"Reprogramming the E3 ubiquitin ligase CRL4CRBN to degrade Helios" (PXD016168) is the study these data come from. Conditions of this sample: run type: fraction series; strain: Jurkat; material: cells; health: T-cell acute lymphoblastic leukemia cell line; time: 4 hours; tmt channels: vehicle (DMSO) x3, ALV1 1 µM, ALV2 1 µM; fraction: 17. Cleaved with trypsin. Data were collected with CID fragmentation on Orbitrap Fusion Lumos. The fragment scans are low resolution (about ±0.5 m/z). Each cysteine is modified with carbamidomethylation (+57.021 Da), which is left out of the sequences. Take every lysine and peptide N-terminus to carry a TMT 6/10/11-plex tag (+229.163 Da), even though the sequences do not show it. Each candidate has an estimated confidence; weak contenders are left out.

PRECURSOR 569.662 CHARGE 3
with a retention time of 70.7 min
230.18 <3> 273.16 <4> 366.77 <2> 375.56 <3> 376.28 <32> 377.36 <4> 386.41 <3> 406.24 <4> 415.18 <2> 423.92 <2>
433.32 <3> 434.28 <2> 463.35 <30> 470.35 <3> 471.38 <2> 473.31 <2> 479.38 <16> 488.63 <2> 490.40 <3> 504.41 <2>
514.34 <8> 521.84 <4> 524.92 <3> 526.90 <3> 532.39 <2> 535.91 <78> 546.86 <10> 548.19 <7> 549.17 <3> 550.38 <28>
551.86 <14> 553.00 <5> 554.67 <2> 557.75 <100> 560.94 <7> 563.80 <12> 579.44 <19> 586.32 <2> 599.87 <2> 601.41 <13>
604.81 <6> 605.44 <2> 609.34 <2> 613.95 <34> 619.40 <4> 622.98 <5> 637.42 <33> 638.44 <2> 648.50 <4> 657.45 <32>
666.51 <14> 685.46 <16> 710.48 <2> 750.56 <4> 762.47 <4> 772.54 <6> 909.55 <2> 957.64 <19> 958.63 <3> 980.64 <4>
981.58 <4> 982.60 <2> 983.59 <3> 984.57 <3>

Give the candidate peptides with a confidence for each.
LQDVSGQLSSSK, high

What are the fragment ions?
535.91 = b8^2, 613.95 = b10-H2O^2, 637.42 = y4, 376.28 = y1, 657.45 = b11-H2O^2 or a4, 463.35 = y2, 550.38 = y3, 957.64 = b7, 579.44 = b9^2, 479.38 = b7^2, 685.46 = b4, 666.51 = b11^2, 563.80 = prec-H2O^3, 772.54 = b5, 377.36 = y1 13C, 750.56 = y5, 958.63 = b7 13C, 532.39 = y3-H2O, 586.32 = b3, 638.44 = y4 13C

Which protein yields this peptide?
Bromodomain-containing protein 3 (BRD3, Q15059), residues 672 to 683.

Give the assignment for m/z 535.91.
m/z 535.91, ion b8^2, the first 8 residues (LQDVSGQL), charge 2+.

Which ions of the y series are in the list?
y1, y2, y3, y4 and y5.